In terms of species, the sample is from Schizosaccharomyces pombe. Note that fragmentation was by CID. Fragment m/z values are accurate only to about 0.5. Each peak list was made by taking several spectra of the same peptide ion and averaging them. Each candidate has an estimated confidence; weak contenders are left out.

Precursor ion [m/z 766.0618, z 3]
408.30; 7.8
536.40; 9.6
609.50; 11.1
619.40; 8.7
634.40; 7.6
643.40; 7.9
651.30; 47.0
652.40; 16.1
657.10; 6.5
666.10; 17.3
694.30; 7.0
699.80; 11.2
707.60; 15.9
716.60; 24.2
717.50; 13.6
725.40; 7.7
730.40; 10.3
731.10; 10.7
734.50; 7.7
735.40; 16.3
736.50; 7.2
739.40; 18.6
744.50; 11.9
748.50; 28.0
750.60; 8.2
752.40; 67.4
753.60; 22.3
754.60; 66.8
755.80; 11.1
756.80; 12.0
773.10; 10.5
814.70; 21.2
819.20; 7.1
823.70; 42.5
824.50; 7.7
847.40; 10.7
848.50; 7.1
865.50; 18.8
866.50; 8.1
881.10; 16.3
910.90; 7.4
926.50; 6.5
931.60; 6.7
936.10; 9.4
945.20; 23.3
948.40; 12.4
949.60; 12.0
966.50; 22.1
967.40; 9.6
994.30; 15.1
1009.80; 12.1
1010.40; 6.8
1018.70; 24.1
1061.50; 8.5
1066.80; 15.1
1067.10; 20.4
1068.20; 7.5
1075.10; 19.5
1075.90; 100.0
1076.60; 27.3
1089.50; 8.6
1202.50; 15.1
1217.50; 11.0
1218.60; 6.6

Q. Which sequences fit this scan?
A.
1) KYPELTNEEILTLTDQFNK, secure, 99%

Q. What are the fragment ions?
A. y(3) at 408.30; y(4) at 536.40; y(5) at 651.30; y(6) at 752.40; y(7) at 865.50; y(8) at 966.50; b(10) at 1217.50; b(10)(2+) at 609.50; b(11)(2+) at 666.10; b(12)(2+) at 716.60; b(13)(2+) at 773.10; b(14)(2+) at 823.70; b(16)(2+) at 945.20; b(17)(2+) at 1018.70; b(18)(2+) at 1075.90; y(5)-NH3 at 634.40; y(6)-H2O at 734.50; y(6)-NH3 at 735.40; y(7)-H2O at 847.40; y(8)-H2O at 948.40; b(11)-H2O(2+) at 657.10; b(12)-H2O(2+) at 707.60; b(14)-H2O(2+) at 814.70; b(16)-H2O(2+) at 936.10; b(18)-H2O(2+) at 1066.80; b(15)(2+) or y(15)-H2O(2+) at 881.10; y(5) M+1 at 652.40; y(6)-NH3 M+1 at 736.50; y(6) M+1 at 753.60; y(7) M+1 at 866.50; y(8) M+1 at 967.40; b(10) M+1 at 1218.60

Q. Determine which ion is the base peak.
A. The annotation at m/z 1075.90 is b(18)(2+), which stands for the first 18 residues (KYPELTNEEILTLTDQFN), charge 2+.

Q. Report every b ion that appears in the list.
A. b10, b11, b12, b13, b14, b16, b17 and b18.

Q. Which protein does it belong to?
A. Fimbrin (fim1, O59945), residues 9 to 27.